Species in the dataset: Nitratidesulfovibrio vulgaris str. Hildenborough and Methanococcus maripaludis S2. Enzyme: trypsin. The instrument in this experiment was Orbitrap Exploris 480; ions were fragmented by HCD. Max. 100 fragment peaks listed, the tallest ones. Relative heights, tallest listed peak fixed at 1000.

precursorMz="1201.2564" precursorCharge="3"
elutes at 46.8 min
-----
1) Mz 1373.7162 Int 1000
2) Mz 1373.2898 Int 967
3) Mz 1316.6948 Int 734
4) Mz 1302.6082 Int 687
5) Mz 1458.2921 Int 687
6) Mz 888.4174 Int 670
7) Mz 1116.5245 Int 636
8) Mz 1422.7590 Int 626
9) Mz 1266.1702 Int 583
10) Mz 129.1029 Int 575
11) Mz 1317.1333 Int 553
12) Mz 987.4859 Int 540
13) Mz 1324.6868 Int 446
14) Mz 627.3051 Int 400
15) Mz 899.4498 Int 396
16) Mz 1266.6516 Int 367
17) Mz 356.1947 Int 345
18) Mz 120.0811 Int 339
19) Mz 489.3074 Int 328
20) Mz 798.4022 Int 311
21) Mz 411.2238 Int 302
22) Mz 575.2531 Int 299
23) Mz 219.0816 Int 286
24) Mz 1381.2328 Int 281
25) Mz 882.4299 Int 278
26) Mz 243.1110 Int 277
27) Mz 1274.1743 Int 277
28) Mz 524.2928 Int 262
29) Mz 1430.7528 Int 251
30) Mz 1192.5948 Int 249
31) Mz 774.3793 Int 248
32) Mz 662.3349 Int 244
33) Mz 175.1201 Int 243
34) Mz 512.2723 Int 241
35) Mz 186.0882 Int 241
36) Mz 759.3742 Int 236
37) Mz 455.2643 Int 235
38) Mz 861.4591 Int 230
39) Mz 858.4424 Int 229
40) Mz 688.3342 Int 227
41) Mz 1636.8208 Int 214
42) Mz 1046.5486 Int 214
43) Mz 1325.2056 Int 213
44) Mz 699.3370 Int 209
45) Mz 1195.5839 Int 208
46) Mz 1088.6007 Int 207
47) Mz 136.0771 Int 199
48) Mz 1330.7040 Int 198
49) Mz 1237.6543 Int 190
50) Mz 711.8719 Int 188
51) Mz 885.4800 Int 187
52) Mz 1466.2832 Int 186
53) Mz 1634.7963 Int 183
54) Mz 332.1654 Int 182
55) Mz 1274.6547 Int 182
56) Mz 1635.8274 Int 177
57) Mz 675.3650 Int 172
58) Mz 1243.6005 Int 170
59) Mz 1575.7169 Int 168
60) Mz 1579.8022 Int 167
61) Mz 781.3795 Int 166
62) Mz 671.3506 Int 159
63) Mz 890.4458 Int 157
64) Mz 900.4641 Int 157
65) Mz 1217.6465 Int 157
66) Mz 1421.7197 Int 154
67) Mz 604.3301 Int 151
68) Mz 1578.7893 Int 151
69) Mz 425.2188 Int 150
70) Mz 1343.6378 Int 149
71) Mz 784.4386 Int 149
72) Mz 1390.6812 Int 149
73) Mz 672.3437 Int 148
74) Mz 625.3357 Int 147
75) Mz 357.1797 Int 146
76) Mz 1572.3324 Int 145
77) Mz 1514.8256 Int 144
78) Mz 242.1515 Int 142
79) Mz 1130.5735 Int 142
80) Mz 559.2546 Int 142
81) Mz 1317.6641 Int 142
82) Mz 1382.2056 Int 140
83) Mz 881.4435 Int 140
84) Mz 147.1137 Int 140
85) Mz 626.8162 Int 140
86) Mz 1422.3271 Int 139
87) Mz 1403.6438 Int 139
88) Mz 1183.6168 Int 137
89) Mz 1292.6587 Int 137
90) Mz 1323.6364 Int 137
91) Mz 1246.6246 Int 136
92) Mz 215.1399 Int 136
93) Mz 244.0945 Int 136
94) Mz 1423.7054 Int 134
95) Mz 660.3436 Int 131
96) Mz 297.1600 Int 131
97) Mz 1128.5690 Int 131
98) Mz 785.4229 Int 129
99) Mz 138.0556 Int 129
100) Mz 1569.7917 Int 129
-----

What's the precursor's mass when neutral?
That works out to 3600.747 Da: (m/z − 1.00728) × 3.

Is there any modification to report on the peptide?
No, there is none to report.

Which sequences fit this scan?
1. NAGLVDEVTPAQGAVFLTNEDSAWEVNFDTTYK, probability 90%

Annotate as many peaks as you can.
120.0811 (imm(F)), 129.1029 (y1-H2O), 136.0771 (imm(Y)), 147.1137 (y1), 186.0882 (b2), 242.1515 (AGL internal), 243.1110 (b3), 297.1600 (PAQ internal), 356.1947 (b4), 411.2238 (y3), 425.2188 (PAQGA internal), 455.2643 (b5), 512.2723 (y4), 627.3051 (y5), 699.3370 (b7), 774.3793 (y6), 781.3795 (b8-NH3), 798.4022 (b8), 881.4435 (b9-H2O), 882.4299 (b9-NH3), 888.4174 (y7), 899.4498 (b9), 987.4859 (y8), 1116.5245 (y9), 1195.5839 (b12), 1302.6082 (y10), 1323.6364 (b14), 1343.6378 (y24-NH3++), 1569.7917 (b16), 1575.7169 (y13)
Apparently also in the isolation window: AM[Oxidation]LQDIAVLTGGQVVSEDMGIKLENISVADLGTAK (3+, m/z 1201.65): 219.0816 (b2), 332.1654 (b3), 489.3074 (y5), 575.2531 (b5), 604.3301 (y6), 688.3342 (b6), 759.3742 (b7), 858.4424 (b8), 1088.6007 (y11), 1217.6465 (y12)